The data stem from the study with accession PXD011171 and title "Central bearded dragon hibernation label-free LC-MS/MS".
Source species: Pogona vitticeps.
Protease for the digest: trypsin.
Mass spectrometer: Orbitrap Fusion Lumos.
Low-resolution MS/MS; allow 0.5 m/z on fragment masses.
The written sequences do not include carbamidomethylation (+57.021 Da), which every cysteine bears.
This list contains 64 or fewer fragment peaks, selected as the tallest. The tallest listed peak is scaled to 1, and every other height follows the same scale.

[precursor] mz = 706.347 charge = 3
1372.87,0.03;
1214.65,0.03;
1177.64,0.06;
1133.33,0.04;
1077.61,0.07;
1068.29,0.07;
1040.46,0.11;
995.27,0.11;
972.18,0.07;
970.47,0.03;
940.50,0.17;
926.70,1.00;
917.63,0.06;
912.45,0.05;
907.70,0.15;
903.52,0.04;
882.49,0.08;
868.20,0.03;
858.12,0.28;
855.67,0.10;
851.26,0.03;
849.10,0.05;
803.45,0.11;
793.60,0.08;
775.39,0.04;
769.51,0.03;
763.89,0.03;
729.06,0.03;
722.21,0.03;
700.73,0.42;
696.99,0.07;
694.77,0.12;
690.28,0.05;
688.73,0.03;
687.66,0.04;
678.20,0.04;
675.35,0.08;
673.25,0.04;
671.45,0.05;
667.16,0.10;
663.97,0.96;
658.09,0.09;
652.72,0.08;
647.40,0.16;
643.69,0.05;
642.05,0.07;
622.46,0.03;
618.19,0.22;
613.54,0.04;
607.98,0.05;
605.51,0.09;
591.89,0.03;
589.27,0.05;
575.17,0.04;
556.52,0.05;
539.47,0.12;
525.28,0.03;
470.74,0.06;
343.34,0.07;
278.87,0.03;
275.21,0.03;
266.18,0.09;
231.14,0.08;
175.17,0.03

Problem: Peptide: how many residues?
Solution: 16 residues in total.

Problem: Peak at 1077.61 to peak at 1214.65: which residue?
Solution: The interval measures 137.04 and matches histidine (H), residue mass 137.06.

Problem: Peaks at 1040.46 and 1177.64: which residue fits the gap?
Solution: The observed gap, 137.18, agrees with the residue mass of histidine (H), 137.06.

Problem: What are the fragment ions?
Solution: 175.17 [y1 +R], 675.35 [y5], 803.45 [y6 +K], 940.50 [y7 +H], 470.74 [y7++], 1077.61 [y8 +H], 539.47 [y8++], 1214.65 [y9 +H], 607.98 [y9++], 729.06 [y11++ +EI], 793.60 [y12++ +E], 858.12 [y13++ +E], 926.70 [y14++ +H], 618.19 [y14+++], 995.27 [y15++ +H], 663.97 [y15+++], 266.18 [b2 +KH], 903.52 [b7], 1040.46 [b8 +H], 1177.64 [b9 +H], 589.27 [b9++], 658.09 [b10++ +H], 907.70 [b14++], 605.51 [b14+++], 972.18 [b15++ +E], 700.73 [p-H2O+++]

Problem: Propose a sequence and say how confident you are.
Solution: KHHEEEIHHHKEEIER, probability 99%

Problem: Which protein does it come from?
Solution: ATPase inhibitor, mitochondrial (ATP5IF1, A0A6J0V3U2), residues 72 to 87.